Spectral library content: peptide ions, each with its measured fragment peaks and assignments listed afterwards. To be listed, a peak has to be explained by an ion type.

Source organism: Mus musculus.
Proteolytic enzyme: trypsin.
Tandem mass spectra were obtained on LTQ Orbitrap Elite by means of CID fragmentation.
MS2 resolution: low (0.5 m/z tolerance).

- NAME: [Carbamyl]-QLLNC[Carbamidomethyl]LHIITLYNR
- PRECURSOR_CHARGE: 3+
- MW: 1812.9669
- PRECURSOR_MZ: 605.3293
M/Z;Relative intensity;Annotation
574.97;9;b9++
651.88;9;y10++
666.40;17;y5
709.06;60;y11++
765.49;29;y12++
779.48;21;y6
822.15;100;y13++
Estimated probability: 85%